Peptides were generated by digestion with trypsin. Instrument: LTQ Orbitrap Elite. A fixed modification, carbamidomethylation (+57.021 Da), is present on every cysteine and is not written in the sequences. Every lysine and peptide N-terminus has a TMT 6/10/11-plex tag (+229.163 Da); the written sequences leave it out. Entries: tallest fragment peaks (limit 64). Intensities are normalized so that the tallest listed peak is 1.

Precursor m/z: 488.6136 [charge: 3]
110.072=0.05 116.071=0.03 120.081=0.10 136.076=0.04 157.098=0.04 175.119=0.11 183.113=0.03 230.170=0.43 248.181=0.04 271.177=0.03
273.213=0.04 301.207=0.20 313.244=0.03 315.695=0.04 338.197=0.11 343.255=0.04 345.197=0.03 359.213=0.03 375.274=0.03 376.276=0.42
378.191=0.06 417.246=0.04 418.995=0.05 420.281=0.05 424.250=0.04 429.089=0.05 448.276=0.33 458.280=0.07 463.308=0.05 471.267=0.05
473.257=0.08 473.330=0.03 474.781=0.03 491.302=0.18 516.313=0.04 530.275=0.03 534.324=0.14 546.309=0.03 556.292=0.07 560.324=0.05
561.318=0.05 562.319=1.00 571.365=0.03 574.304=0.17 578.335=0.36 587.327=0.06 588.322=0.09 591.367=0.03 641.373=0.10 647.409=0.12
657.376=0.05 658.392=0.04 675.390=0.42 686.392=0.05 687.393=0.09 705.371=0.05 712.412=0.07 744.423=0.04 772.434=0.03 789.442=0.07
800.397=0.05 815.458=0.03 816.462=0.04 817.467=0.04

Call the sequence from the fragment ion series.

The precursor has m/z 488.6136 and charge 3+, which gives a neutral mass of 1462.819 Da.

y ladder from the C-terminus, baseline water + proton = 19.018:
y1 376.276: +357.258 = K(+229.16)
y2 491.302: +115.026 = D
y3 578.335: +87.033 = S
Beyond the last y ion, up to the whole peptide (MH+): 885.49 = an unassigned stretch

b series, N-terminal end first, starting from the mass of a proton (1.007):
b1 301.207: +300.200 = A with the terminal +229.16
b2 448.276: +147.069 = F
b3 562.319: +114.043 = N
b5 789.442: +227.123 = possibly A + R, or L/I + N, or Q + V (order not shown)

From b 789.442, y 578.335 and the neutral mass: 97.06 = P

What the steps support is AFN(227.123 Da)PSDK; they leave the rest open.

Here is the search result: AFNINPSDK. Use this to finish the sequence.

IN accounts for the 227.123 gap (calc. 227.127).
Calculated mass 1462.819 Da; observed 1462.819 Da.

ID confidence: confident
Peak assignments: 562.319 (b3), 230.170 (tag ion), 376.276 (y1), 578.335 (y3), 448.276 (b2), 301.207 (b1), 491.302 (y2), 534.324 (a3), 338.197 (y4(2+)), 120.081 (imm. F), 789.442 (b5), 560.324 (y3-H2O), 420.281 (a2), 657.376 (y4-H2O), 273.213 (a1)